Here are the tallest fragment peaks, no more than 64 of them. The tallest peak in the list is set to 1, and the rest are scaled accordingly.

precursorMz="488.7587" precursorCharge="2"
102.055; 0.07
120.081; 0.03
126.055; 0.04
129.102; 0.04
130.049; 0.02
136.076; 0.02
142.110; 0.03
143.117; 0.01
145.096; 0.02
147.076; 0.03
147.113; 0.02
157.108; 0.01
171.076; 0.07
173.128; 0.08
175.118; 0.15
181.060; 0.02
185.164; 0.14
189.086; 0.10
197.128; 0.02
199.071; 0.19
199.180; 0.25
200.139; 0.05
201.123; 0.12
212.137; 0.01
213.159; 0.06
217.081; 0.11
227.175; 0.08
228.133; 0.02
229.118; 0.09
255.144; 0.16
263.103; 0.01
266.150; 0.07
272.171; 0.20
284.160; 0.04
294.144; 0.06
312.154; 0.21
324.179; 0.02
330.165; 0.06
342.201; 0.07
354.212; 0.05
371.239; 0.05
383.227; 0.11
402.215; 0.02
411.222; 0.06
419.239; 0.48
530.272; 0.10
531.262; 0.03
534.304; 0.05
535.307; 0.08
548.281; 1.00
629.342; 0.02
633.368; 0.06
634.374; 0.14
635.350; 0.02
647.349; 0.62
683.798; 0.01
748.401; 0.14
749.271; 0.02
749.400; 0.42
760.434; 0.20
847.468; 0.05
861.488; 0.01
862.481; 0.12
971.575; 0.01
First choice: ESLVEFPR
Probability: 0.99
Other possibilities: none
Mods: none
Chemical formula: C44H69N11O14
Calculated mass: 975.5025 Da
Bonds covered: 7 of 7
Source protein: C3H1-type domain-containing protein (MARPO_0031s0160, A0A2R6X7V9)
Organism: Marchantia polymorpha
Residues whose order the peaks leave open: none
Fragment ions:
  102.055 a1
  120.081 imm. F
  157.108 y1-H2O
  173.128 int SL-CO
  175.118 y1
  185.164 int LV-CO
  189.086 a2
  199.071 b2-H2O
  201.123 int SL
  213.159 int LV
  217.081 b2
  229.118 int VE
  255.144 y2-NH3
  272.171 y2
  312.154 b3-H2O
  324.179 y5++
  330.165 b3
  402.215 y3-NH3
  411.222 b4-H2O
  419.239 y3
  530.272 y4-H2O
  548.281 y4
  629.342 y5-H2O
  647.349 y5
  760.434 y6
  847.468 y7
Probable second peptide in the scan: ILDVYPVR/2 at m/z 487.79, with b2 227.175, b3 342.201, y3 371.239, y4 534.304, y5 633.368, y6 748.401

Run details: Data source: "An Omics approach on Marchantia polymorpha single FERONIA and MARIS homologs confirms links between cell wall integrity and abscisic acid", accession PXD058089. Source organism: Marchantia polymorpha. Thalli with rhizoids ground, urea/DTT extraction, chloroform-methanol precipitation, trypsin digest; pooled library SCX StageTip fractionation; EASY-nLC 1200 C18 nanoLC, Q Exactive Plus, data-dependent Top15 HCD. Recorded for this sample: run type: fraction series; material: thallus with rhizoids; pooled conditions: Tak-1, Tak-2, Mpfer-1, Mpmri-1; extract: strong cation exchange fractionation; fraction: SCX fraction 7. Cleaved with trypsin. Peptides were fragmented with HCD and the spectra were recorded on Q Exactive Plus.